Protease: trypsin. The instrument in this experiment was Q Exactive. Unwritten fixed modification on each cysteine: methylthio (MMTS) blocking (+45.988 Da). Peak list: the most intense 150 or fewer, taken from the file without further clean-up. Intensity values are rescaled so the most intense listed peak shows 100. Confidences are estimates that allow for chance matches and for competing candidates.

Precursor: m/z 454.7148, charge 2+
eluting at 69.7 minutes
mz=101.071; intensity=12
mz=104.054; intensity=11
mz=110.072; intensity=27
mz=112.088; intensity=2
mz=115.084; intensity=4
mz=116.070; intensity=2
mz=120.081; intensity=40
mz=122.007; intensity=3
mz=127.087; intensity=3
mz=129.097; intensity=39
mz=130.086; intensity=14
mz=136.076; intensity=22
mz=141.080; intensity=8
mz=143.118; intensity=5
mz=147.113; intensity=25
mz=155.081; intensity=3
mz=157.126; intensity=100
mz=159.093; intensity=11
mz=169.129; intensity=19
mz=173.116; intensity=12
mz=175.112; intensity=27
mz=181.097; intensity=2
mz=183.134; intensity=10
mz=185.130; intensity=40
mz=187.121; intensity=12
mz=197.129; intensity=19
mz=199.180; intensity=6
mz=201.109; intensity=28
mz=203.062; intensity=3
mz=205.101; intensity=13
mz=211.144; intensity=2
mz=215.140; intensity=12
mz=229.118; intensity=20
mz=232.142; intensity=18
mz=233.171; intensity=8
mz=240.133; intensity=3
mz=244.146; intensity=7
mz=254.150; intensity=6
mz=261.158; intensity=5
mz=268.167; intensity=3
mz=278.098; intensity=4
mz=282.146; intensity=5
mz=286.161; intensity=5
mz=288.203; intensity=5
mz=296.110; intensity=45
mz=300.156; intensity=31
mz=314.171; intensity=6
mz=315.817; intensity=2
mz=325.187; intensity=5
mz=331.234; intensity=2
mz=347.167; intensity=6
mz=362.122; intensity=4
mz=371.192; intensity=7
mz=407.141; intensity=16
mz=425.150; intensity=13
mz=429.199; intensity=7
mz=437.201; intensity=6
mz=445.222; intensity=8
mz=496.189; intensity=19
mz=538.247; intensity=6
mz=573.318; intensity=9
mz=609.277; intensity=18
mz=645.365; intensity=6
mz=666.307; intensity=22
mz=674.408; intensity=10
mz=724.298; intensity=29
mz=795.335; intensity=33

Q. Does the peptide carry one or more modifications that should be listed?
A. No reportable modification.

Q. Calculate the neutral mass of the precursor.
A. Result 907.415 Da; calc: (m/z − 1.00728) × 2.

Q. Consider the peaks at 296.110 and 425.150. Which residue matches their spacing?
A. A gap of 129.040 fits glutamate (E), residue mass 129.043.

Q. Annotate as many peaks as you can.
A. 147.11 -> y1 +K | 296.11 -> y2 +C | 425.15 -> y3 +E | 496.19 -> y4 +A | 609.28 -> y5 +L | 724.30 -> y6 +D | 795.34 -> y7 +A | 185.13 -> b2 +LA | 300.16 -> b3 +D | 130.09 -> y1-NH3 | 278.10 -> y2-H2O | 407.14 -> y3-H2O | 282.15 -> b3-H2O | 314.17 -> internal LAE | 371.19 -> internal ADLA | 429.20 -> internal DLAE

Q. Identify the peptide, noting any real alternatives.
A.
1. LADLAECK	confident, 99%

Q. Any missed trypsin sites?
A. No, none.

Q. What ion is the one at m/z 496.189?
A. The peak at m/z 496.189 is y4: the last 4 residues (AECK), charge 1+.

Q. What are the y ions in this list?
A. y1, y2, y3, y4, y5, y6 and y7.

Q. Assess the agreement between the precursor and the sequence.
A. Computed m/z 454.7144, giving +0.8 ppm error.